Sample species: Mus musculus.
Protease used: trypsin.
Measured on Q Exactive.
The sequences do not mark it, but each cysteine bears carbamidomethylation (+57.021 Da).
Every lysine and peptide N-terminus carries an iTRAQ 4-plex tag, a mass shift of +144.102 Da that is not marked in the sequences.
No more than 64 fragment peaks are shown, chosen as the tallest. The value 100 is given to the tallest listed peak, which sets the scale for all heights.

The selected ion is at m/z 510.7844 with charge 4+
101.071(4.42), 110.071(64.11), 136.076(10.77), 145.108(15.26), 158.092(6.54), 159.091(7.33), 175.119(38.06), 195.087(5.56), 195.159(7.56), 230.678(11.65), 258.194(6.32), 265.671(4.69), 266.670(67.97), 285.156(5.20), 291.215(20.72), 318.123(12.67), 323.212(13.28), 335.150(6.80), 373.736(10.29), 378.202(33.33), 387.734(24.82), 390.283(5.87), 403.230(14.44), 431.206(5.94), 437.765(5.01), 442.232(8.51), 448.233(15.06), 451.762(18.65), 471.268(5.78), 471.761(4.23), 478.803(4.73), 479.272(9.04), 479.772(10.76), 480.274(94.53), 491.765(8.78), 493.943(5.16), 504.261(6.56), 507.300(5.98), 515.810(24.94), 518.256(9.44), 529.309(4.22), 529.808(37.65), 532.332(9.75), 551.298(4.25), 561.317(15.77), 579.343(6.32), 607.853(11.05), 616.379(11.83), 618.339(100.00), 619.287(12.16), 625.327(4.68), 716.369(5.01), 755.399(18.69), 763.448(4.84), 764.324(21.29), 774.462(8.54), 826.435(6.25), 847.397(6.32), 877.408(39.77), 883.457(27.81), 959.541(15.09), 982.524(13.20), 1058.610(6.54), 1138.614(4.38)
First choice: KDLEQGVVGAHGLLCR (near certain, 99%)
Chemical formula: C82[13C]6H150N26[15N]2O25S | Theoretical neutral mass: 2039.1190 Da | Precursor mass error: -5.1 ppm | Intensity explained: 72% | Protein match: Glyoxylate reductase/hydroxypyruvate reductase (Grhpr, Q91Z53) | Location: 43-58 | Species: Mus musculus | Measured neutral mass: 2039.108 Da | Order not shown by the fragments: K1-D2
Ion assignments: 101.071 [immonium Q], 110.071 [immonium H], 145.108 [whole tag], 158.092 [y_1-NH3], 175.119 [y_1], 195.087 [int HG], 266.670 [b_2²⁺], 285.156 [int QGV], 318.123 [y_2-NH3], 323.212 [b_3²⁺], 335.150 [y_2], 378.202 [y_6²⁺], 387.734 [b_4²⁺], 431.206 [y_3-NH3], 442.232 [y_8²⁺], 448.233 [y_3], 451.762 [b_5²⁺], 471.268 [b_6-H2O²⁺], 471.761 [b_6-NH3²⁺], 480.274 [b_6²⁺], 491.765 [y_9²⁺], 493.943 [b_12³⁺], 529.808 [b_7²⁺], 532.332 [b_2], 561.317 [y_4], 579.343 [b_8²⁺], 607.853 [b_9²⁺], 618.339 [y_5], 625.327 [y_12-NH3²⁺], 755.399 [y_6], 774.462 [b_4], 826.435 [y_7], 883.457 [y_8], 959.541 [b_6], 982.524 [y_9], 1058.610 [b_7], 1138.614 [y_11]